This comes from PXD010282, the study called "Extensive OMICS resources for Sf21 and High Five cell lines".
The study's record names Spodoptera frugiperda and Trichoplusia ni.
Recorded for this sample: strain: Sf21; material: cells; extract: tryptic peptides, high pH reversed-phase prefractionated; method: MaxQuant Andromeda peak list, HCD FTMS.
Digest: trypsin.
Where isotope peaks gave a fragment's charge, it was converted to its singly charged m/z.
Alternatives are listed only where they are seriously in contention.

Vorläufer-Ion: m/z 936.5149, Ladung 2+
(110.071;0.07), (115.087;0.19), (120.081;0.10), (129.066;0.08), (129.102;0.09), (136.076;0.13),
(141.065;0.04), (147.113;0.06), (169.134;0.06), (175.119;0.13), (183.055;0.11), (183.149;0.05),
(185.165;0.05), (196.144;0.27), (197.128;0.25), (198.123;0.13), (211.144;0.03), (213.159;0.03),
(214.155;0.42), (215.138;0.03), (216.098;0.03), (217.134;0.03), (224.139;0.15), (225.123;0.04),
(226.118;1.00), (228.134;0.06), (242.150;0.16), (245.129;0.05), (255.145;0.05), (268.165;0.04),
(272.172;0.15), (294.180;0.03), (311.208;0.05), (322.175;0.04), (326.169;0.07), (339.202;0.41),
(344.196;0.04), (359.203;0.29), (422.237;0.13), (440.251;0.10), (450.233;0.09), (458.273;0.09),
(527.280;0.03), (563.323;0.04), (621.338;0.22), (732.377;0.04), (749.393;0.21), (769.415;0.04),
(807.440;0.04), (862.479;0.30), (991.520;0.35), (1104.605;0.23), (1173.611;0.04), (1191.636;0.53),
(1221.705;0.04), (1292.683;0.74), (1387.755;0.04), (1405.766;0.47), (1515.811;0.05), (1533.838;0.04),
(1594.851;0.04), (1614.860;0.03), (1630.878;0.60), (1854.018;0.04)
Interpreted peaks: Y immonium at 136.08, y1 at 175.12, int(LP-CO) at 183.15, int(LT-H2O) at 197.13, int(PQ-CO) at 198.12, int(LP) at 211.14, a2 at 214.16, int(LT) at 215.14, b2-H2O at 224.14, b2-NH3 at 225.12, int(PQ) at 226.12, b2 at 242.15, y2-NH3 at 255.15, y2 at 272.17, a3 at 311.21, b3-NH3 at 322.18, b3 at 339.20, y3 at 359.20, int(PQLT) at 440.25, b4-NH3 at 450.23, y4 at 458.27, int(PQLTS) at 527.28, b5-NH3 at 563.32, y5 at 621.34, y6 at 749.39, y7 at 862.48, y8 at 991.52, y9 at 1104.61, y10 at 1191.64, y11 at 1292.68, y12-H2O at 1387.76, y12 at 1405.77, y13-H2O at 1515.81, y13 at 1533.84, y14 at 1630.88
Best candidate: QLPQLTSLELQYVSPR
Conf.: high
Modifications: none | Elemental formula: C84H138N22O26 | Monoisotopic mass: 1871.0153 Da | Error: -0.0 ppm | Matched intensity: 80%